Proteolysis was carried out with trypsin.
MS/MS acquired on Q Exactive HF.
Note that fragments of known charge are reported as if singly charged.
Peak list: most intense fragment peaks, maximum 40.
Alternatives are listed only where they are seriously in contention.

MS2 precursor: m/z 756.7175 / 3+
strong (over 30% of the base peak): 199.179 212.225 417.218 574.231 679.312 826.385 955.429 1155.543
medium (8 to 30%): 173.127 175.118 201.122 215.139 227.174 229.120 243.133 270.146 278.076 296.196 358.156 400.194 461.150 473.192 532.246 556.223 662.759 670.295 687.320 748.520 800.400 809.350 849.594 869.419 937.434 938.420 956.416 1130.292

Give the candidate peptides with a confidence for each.
- IITDDEIISLSIEFFDQNR: 99%

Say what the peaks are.
- 173.127: int(IS-CO)
- 175.118: y1
- 199.179: a2
- 201.122: int(IS)
- 215.139: int(IT)
- 227.174: b2
- 243.133: int(EI)
- 400.194: y3-NH3
- 417.218: y3
- 461.150: int(TDDE)
- 532.246: y4
- 679.312: y5
- 687.320: b6
- 800.400: b7
- 809.350: y6-NH3
- 826.385: y6
- 955.429: y7
- 1155.543: y9

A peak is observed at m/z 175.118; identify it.
What appears at m/z 175.118 is y1, namely the last residue (R), charge 1+.